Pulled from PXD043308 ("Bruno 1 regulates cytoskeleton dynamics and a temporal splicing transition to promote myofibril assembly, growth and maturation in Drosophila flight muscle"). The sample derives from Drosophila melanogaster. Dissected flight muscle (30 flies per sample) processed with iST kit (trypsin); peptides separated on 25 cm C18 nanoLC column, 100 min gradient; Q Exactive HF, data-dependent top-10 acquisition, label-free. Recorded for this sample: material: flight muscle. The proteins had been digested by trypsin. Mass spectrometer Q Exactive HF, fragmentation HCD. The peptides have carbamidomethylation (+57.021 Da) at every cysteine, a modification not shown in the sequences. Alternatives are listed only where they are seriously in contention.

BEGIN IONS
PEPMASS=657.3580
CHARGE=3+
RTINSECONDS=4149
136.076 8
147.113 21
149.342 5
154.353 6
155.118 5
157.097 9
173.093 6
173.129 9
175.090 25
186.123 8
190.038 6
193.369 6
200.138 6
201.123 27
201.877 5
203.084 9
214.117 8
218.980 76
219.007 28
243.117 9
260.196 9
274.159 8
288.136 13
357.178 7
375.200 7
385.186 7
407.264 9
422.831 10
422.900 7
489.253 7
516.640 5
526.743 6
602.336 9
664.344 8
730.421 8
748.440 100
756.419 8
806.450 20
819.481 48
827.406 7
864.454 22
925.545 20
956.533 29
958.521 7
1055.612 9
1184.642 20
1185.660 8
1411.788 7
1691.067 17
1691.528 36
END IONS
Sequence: GVMATVNLEVHAPPFFIK (prob. 0.99)
Mods: none
Precursor mass error: +1.3 ppm
Cleavages seen: 11 of 17
Measured neutral mass: 1969.052 Da
Residues whose order the peaks leave open: G1-V2, T5-L8, P13-F15
Marked peaks: 147.113 y1; 260.196 y2; 407.264 y3; 748.440 y6; 819.481 y7; 956.533 y8; 1055.612 y9; 1184.642 y10; 806.450 y14(2+); 157.097 b2; 288.136 b3; 357.178 internal-NLE; 602.336 internal-PPFFI